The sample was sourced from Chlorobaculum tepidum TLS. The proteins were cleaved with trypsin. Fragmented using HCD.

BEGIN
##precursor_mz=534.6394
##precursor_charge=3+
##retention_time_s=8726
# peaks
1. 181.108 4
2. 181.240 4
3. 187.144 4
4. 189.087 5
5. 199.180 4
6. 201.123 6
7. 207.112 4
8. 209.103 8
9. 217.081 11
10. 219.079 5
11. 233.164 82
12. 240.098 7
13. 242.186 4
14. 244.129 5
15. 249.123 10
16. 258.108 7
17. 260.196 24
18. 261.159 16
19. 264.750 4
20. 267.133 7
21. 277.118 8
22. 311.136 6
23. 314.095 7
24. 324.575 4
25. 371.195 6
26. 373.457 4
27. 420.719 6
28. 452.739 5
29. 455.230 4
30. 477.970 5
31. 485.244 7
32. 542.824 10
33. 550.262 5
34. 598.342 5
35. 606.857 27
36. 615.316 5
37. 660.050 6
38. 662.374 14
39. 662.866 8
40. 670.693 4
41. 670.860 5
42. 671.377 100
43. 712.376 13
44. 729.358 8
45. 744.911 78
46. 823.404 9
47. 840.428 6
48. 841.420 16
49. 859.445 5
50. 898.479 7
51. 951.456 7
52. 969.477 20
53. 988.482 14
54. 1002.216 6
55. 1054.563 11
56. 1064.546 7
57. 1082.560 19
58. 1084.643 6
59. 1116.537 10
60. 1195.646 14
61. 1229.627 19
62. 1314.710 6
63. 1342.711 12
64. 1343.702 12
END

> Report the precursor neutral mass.
The neutral mass is 1600.896 Da, from (m/z − 1.00728) × 3.

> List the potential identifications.
LFEQANRIEQLLK (prob. 0.99)

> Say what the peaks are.
- y11++, 671.377
- a2, 233.164
- y12++, 744.911
- y10++, 606.857
- y2, 260.196
- b10, 1229.627
- b2, 261.159
- y11-H2O++, 662.374
- b11, 1342.711
- int(FE-CO), 249.123
- y9++, 542.824
- int(FE), 277.118
- int(EQ), 258.108
- int(EQ-H2O), 240.098
- a11, 1314.710
- int(IEQ), 371.195
- y9, 1084.643
- y10-NH3++, 598.342
- b10++, 615.316
- b7, 859.445
- y2-H2O, 242.186
- y3++, 187.144